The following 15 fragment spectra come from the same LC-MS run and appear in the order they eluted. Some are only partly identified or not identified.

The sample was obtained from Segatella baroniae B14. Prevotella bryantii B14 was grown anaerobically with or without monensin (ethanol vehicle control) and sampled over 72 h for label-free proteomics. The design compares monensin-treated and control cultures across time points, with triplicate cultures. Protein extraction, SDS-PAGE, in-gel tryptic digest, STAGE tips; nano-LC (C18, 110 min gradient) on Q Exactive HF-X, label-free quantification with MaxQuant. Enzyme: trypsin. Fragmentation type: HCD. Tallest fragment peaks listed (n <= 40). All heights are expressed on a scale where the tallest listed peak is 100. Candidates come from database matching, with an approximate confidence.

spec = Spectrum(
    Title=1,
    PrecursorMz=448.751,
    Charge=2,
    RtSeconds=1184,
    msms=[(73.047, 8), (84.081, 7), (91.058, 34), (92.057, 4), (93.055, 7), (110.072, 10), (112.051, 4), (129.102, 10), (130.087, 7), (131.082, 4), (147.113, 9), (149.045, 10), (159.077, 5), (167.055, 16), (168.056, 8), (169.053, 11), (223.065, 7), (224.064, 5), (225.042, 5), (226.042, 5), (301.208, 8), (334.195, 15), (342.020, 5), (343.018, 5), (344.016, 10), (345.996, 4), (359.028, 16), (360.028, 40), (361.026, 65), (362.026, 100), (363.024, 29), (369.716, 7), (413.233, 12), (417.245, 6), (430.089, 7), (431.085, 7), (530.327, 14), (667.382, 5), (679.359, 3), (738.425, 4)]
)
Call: ASAHLAAGAK, probability 99%
Calculated monoisotopic mass: 895.4876 Da | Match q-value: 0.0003
Peak annotations: 84.081 = imm. K-17; 110.072 = imm. H; 129.102 = y1-18; 130.087 = y1-17; 131.082 = a2; 147.113 = y1; 159.077 = b2; 334.195 = y7^2; 369.716 = y8^2; 413.233 = y9^2; 417.245 = y5; 530.327 = y6; 667.382 = y7; 679.359 = b8; 738.425 = y8

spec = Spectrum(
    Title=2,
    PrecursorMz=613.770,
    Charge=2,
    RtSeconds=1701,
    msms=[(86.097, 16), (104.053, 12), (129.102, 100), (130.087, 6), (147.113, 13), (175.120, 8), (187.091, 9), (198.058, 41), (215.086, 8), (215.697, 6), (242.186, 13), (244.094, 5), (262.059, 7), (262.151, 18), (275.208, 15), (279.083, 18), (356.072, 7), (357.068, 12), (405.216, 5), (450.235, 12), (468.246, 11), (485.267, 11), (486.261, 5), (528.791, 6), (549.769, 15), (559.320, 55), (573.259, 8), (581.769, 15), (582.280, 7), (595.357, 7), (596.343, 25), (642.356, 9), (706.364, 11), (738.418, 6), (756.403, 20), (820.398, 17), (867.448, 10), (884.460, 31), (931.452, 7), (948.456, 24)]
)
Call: MM[+15.9949]QNM[+15.9949]PTVSR, probability 60% / M[+15.9949]MQNM[+15.9949]PTVSR, probability 40%
These differ only in where the modification sits.
Peak annotations, assuming the first: 104.053 = imm. M; 175.120 = y1; 215.086 = b2-64; 262.151 = y2; 279.083 = b2; 559.320 = y5; 581.769 = parent-64^2; 642.356 = y6-64; 756.403 = y7-64; 820.398 = y7; 884.460 = y8-64; 948.456 = y8

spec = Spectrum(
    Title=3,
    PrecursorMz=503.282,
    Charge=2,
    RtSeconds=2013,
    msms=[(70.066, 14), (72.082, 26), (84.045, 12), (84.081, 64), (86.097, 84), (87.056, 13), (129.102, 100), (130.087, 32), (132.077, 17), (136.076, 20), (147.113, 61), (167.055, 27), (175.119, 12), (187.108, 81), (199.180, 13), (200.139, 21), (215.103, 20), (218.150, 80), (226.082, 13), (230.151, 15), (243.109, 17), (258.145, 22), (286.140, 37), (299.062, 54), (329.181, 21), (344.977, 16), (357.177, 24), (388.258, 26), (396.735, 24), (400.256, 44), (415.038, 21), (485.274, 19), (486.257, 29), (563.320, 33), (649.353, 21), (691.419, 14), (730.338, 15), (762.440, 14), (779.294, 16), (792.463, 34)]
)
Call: ATSASLTVQK, probability 60%
Peak annotations: 72.082 = imm. V; 84.045 = imm. Q-17; 84.081 = imm. K-17; 86.097 = imm. L/I; 129.102 = y1-18; 130.087 = y1-17; 147.113 = y1; 258.145 = y2-17

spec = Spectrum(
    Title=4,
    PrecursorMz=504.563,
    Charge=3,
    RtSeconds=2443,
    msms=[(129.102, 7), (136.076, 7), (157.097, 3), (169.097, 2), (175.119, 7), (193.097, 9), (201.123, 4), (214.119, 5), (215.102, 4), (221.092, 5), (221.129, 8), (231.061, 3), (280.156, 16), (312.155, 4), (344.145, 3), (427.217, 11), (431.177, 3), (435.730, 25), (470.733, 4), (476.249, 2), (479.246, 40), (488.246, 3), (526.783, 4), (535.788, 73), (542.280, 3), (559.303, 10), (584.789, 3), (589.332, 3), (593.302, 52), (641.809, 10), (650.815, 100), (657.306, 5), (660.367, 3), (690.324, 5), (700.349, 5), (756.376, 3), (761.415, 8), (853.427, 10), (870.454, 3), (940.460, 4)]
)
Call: GYASPEGNAEFNQK, probability 60%
Peak annotations: 129.102 = y1-18; 136.076 = imm. Y; 193.097 = a2; 221.092 = b2

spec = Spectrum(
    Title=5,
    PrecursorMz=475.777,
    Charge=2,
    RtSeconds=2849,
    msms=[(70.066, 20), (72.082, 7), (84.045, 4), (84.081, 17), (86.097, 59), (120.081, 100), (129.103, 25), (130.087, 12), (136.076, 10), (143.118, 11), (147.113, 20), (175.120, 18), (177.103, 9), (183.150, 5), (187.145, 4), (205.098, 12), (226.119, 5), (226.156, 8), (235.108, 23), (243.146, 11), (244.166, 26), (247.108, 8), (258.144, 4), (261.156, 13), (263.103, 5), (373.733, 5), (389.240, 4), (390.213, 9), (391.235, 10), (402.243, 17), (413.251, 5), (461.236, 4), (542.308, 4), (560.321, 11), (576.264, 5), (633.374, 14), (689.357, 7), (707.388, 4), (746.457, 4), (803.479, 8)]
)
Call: FGINKFPK, probability 99%
Calculated monoisotopic mass: 949.5385 Da | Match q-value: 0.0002
Peak annotations: 70.066 = imm. P; 84.081 = imm. K-17; 86.097 = imm. L/I; 120.081 = imm. F; 129.103 = y1-18; 130.087 = y1-17; 147.113 = y1; 177.103 = a2; 205.098 = b2; 226.156 = y2-18; 243.146 = internal NK; 244.166 = y2; 373.733 = y6^2; 390.213 = internal NKF; 391.235 = y3; 402.243 = y7^2; 413.251 = internal GINK; 542.308 = b5-18; 560.321 = b5; 633.374 = y5; 707.388 = b6; 746.457 = y6; 803.479 = y7

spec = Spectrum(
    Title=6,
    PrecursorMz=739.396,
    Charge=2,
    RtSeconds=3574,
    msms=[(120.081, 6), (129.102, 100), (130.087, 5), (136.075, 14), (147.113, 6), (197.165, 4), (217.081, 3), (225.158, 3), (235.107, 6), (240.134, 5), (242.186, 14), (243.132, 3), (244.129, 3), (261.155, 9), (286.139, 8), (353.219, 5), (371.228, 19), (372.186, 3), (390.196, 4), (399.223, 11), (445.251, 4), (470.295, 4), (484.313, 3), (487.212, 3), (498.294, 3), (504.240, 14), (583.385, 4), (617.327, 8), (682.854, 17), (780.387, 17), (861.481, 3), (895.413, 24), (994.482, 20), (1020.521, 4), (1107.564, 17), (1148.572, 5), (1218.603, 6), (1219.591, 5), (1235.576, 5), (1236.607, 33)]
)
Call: IKELVDYLNENK, probability 99%
Calculated monoisotopic mass: 1476.7824 Da | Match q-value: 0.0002
Peak annotations: 129.102 = y1-18; 130.087 = y1-17; 136.075 = imm. Y; 147.113 = y1; 225.158 = b2-17; 242.186 = b2; 243.132 = internal EL; 244.129 = y2-17; 261.155 = y2; 353.219 = b3-18; 371.228 = b3; 372.186 = y3-18; 390.196 = y3; 470.295 = internal KELV; 484.313 = b4; 487.212 = y4-17; 504.240 = y4; 583.385 = b5; 617.327 = y5; 682.854 = y11^2; 780.387 = y6; 895.413 = y7; 994.482 = y8; 1107.564 = y9; 1218.603 = y10-18; 1219.591 = y10-17; 1236.607 = y10

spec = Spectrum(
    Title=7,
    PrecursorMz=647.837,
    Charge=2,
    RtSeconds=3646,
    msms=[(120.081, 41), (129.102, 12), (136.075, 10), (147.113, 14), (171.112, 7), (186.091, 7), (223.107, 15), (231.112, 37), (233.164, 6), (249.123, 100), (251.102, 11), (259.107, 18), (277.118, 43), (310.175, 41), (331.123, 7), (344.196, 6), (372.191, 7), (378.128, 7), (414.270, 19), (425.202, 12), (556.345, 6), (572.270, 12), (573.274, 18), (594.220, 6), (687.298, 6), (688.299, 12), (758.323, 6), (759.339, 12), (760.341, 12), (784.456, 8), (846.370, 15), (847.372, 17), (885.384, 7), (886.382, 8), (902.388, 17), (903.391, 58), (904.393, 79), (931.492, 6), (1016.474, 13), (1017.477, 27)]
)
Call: SYIM[+15.9949]DIAAPGLK, probability 99%
Calculated monoisotopic mass: 1293.6639 Da | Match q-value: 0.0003
Peak annotations: 129.102 = y1-18; 136.075 = imm. Y; 147.113 = y1; 223.107 = a2; 251.102 = b2; 414.270 = y4; 556.345 = y6; 784.456 = y8; 931.492 = y9; 1017.477 = b10-18
Likely also present: EFIGSADFDYK [z=2] - 277.118 = b2; 310.175 = y2; 425.202 = y3; 572.270 = y4; 687.298 = y5; 902.388 = y8

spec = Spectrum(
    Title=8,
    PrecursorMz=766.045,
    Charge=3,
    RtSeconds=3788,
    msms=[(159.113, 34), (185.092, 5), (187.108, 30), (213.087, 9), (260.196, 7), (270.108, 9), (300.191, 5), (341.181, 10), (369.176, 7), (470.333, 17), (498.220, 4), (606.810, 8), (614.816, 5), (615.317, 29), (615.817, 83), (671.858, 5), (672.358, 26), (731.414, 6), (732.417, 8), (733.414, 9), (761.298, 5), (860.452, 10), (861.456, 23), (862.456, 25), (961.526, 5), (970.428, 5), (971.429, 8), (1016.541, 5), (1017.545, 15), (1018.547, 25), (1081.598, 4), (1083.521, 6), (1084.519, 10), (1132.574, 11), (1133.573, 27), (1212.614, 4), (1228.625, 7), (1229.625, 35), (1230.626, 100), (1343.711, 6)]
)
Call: MDLDNDGNLNIAIENKLEHK, probability 60%
Peak annotations: 1016.541 = y18-18^2; 1081.598 = y9

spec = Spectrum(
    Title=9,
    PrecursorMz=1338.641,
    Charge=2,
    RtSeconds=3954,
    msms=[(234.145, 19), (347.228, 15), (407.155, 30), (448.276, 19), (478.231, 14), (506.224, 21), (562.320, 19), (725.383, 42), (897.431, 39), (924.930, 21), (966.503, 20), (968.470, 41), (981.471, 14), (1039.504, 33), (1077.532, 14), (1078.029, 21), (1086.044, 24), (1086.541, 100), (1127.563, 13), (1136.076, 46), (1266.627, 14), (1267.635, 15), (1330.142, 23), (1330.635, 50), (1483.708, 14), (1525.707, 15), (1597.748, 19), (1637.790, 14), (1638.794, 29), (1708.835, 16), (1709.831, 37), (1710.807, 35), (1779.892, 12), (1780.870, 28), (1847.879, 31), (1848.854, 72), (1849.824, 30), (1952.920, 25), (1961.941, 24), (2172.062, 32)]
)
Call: SFGDVPIIHNNSENLAAGDYNTLSK, probability 99%
Calculated monoisotopic mass: 2675.2827 Da | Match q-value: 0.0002
Peak annotations: 234.145 = y2; 347.228 = y3; 407.155 = b4; 448.276 = y4; 478.231 = a5; 506.224 = b5; 562.320 = y5; 725.383 = y6; 897.431 = y8; 966.503 = b9; 968.470 = y9; 1039.504 = y10; 1077.532 = y20-17^2; 1078.029 = y20-17^2 M+1; 1086.044 = y20^2; 1266.627 = y12; 1267.635 = y12 M+1; 1330.142 = parent-17^2; 1330.635 = parent-17^2 M+1; 1637.790 = b15; 1708.835 = b16; 1710.807 = y16

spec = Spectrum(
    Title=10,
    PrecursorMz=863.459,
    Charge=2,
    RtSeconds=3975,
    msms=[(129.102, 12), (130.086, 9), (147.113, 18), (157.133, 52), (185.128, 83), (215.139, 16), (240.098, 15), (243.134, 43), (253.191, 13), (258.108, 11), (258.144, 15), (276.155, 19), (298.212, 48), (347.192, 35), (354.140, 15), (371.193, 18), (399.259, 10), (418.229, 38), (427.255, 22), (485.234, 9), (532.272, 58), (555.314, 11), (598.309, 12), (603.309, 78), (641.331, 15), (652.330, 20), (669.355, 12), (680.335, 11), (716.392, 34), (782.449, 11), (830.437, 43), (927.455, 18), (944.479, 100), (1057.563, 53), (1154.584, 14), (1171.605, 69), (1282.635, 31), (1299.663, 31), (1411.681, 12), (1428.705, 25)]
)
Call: ALLEQNLNNLANAAEK, probability 99%
Calculated monoisotopic mass: 1724.9057 Da | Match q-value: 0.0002
Peak annotations: 129.102 = y1-18; 130.086 = y1-17; 147.113 = y1; 157.133 = a2; 185.128 = b2; 215.139 = internal LE-28; 240.098 = internal EQ-18; 243.134 = internal LE; 258.108 = internal EQ; 258.144 = y2-18; 276.155 = y2; 298.212 = b3; 347.192 = y3; 371.193 = internal LEQ; 399.259 = a4; 418.229 = y4; 427.255 = b4; 485.234 = internal LEQN; 532.272 = y5; 555.314 = b5; 603.309 = y6; 641.331 = y12-18^2; 652.330 = b6-17; 669.355 = b6; 716.392 = y7; 830.437 = y8; 927.455 = y9-17; 944.479 = y9; 1057.563 = y10; 1154.584 = y11-17; 1171.605 = y11; 1282.635 = y12-17; 1299.663 = y12; 1411.681 = y13-17; 1428.705 = y13

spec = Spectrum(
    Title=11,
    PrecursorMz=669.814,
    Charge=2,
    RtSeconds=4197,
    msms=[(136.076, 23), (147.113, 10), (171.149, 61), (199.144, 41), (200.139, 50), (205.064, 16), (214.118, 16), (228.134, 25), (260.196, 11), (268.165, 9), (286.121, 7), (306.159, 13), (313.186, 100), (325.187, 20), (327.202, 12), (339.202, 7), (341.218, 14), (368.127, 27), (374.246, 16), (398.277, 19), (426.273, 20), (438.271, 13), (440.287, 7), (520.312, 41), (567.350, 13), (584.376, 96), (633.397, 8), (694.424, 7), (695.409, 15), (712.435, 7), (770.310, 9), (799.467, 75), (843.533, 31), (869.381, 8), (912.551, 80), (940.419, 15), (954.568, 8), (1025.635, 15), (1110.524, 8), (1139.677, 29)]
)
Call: MPGIAVFSDDMR, probability 90%
Calculated monoisotopic mass: 1337.6108 Da | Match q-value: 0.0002
Peak annotations: 286.121 = b3; 306.159 = y2; 770.310 = y6; 869.381 = y7; 940.419 = y8; 1110.524 = y10
Likely also present: VVNILSQPLNLK [z=2] - 147.113 = y1; 199.144 = b2; 260.196 = y2; 313.186 = b3; 426.273 = b4; 584.376 = y5; 712.435 = y6; 799.467 = y7; 912.551 = y8; 1025.635 = y9; 1139.677 = y10

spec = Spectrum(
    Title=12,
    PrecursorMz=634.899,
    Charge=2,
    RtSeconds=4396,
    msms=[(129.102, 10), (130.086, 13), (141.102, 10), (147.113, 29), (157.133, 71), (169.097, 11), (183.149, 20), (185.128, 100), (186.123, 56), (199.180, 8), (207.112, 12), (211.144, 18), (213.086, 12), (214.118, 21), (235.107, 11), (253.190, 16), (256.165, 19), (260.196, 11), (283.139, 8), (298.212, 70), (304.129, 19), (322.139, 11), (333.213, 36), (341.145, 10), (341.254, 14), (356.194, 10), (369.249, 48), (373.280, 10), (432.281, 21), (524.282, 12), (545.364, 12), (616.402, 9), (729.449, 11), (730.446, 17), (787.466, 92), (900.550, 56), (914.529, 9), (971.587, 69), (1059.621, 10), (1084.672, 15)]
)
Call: ALIALGNALVSVK, probability 99%
Calculated monoisotopic mass: 1267.7864 Da | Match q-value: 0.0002
Peak annotations: 129.102 = y1-18; 130.086 = y1-17; 147.113 = y1; 157.133 = a2; 185.128 = b2; 298.212 = b3; 333.213 = y3; 341.254 = a4; 356.194 = internal ALGN; 369.249 = b4; 432.281 = y4; 545.364 = y5; 616.402 = y6; 730.446 = y7; 787.466 = y8; 900.550 = y9; 971.587 = y10; 1084.672 = y11

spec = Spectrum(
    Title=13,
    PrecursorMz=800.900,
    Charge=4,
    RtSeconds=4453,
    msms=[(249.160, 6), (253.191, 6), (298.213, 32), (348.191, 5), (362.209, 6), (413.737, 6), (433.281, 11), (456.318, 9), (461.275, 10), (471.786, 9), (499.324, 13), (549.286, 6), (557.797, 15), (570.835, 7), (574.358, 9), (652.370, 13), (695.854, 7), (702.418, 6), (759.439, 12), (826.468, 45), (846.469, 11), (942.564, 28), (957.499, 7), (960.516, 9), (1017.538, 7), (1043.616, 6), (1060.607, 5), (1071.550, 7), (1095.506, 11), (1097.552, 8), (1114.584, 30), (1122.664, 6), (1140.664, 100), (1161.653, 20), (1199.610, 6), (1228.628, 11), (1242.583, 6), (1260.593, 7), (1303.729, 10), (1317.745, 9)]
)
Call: GLSGQGDGPSVASFIQTDAAINPGNSGGALVNTK, probability 90%
Calculated monoisotopic mass: 3199.5745 Da | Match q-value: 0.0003
Peak annotations: 348.191 = internal SFI; 362.209 = y3; 461.275 = y4; 549.286 = y12-17^2; 557.797 = y12^2; 574.358 = y5; 702.418 = y7; 759.439 = y8; 846.469 = y9; 960.516 = y10; 1017.538 = y11; 1095.506 = b13-18; 1114.584 = y12; 1228.628 = y13; 1242.583 = b14-18; 1260.593 = b14
Likely also present: LALYPTPATVVGTIGK [z=2] - 298.213 = b3; 942.564 = y10; 1043.616 = y11; 1140.664 = y12; 1303.729 = y13

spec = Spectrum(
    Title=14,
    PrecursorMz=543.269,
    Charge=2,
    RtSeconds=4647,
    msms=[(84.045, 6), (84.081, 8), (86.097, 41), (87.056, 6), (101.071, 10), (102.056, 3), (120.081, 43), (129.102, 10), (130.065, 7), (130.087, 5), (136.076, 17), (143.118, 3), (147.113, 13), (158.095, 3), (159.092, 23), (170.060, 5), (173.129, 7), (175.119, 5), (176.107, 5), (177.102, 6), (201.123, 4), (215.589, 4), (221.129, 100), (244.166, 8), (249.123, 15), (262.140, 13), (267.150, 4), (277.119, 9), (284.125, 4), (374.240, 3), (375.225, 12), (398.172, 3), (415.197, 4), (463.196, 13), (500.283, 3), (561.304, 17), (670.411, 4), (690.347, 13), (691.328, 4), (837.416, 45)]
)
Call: TFFEWLDK, probability 99%
Calculated monoisotopic mass: 1084.5229 Da | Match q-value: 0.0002
Peak annotations: 84.045 = imm. E-18; 84.081 = imm. K-17; 86.097 = imm. L/I; 102.056 = imm. E; 120.081 = imm. F; 129.102 = y1-18; 130.087 = y1-17; 147.113 = y1; 159.092 = imm. W; 221.129 = a2; 249.123 = b2; 262.140 = y2; 277.119 = internal FE; 375.225 = y3; 415.197 = internal WLD; 463.196 = internal FEW; 561.304 = y4; 690.347 = y5; 837.416 = y6

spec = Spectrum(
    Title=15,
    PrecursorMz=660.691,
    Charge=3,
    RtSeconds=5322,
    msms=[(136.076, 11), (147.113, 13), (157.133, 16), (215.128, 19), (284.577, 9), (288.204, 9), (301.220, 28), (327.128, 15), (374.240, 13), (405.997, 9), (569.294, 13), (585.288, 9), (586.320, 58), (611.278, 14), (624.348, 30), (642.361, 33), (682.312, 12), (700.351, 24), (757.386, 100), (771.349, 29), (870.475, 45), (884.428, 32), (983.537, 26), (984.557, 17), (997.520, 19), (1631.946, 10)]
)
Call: ALGDDLADLILIGNPDNLK, probability 99%
Calculated monoisotopic mass: 1979.0575 Da | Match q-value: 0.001
Peak annotations: 147.113 = y1; 157.133 = a2; 327.128 = internal NPD; 374.240 = y3; 569.294 = y5-17; 585.288 = b6; 586.320 = y5; 700.351 = y6; 757.386 = y7; 771.349 = b8; 870.475 = y8; 884.428 = b9; 983.537 = y9; 997.520 = b10